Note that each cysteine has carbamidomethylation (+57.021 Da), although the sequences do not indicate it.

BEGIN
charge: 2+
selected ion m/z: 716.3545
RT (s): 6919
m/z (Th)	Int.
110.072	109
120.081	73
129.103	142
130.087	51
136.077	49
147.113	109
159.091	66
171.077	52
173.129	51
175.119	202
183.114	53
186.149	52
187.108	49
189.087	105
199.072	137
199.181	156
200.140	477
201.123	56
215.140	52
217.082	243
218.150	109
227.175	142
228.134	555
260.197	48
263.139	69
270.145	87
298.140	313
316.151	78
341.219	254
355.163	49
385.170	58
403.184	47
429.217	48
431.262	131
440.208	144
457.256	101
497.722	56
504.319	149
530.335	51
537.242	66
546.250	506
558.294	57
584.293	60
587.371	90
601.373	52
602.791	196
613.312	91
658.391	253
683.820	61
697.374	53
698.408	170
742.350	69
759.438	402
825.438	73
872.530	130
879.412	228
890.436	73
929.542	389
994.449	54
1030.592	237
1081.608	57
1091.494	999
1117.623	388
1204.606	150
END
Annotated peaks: {"175.119": "y1 +R", "613.312": "y4 +YQF", "742.350": "y5 +E", "879.412": "y6 +H", "440.208": "y6²⁺", "994.449": "y7 +D", "497.722": "y7²⁺", "1091.494": "y8 +P", "546.250": "y8²⁺", "602.791": "y9²⁺ +L", "228.134": "b2 +NL", "341.219": "b3 +L", "537.242": "y8-H2O²⁺", "200.140": "a2", "199.181": "int. LL-CO", "227.175": "int. LL", "110.072": "immonium H", "120.081": "immonium F", "136.077": "immonium Y"}
Peptide: NLLPDHEYQFR, probability 0.99
Formula: C65H94N18O19
Monoisotopic mass: 1430.6943 Da
Precursor mass error: +0.1 ppm
Share of listed intensity explained: 46%
Bond coverage: 7 of 10
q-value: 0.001
Measured neutral mass: 1430.694 Da
Termini: one end was not made by the enzyme

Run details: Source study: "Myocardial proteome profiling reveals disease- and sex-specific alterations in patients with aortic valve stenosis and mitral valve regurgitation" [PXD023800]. Sample from Homo sapiens. Digestion was done with trypsin. MS/MS fragmentation: HCD.